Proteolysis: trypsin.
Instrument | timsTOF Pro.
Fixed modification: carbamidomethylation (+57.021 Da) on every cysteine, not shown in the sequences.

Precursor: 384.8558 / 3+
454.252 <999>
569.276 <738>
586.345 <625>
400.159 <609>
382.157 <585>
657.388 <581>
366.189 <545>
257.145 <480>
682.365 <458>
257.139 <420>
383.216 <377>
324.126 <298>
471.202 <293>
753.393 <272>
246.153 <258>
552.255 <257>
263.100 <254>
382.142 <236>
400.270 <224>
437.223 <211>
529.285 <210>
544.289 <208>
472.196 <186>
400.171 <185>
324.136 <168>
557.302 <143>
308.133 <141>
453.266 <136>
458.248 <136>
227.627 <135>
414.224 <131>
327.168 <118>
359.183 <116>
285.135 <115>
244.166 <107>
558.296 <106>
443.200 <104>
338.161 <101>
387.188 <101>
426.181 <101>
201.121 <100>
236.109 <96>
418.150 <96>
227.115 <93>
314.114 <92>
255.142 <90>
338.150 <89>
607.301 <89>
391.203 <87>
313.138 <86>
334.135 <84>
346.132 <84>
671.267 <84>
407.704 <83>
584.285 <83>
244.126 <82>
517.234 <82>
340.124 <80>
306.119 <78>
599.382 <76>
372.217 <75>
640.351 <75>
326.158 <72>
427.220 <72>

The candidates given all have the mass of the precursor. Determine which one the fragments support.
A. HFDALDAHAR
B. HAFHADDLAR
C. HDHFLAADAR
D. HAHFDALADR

Option A: HFDALDAHAR.

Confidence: 0.99
Identified fragments: 227.627 is y4(2+) | 246.153 is y2 | 257.139 is a2 | 263.100 is internal FD | 285.135 is b2 | 366.189 is y3-NH3 | 382.157 is b3-H2O | 383.216 is y3 | 400.159 is b3 | 437.223 is y4-NH3 | 443.200 is a4 | 454.252 is y4 | 471.202 is b4 | 552.255 is y5-NH3 | 569.276 is y5 | 584.285 is b5 | 682.365 is y6 | 753.393 is y7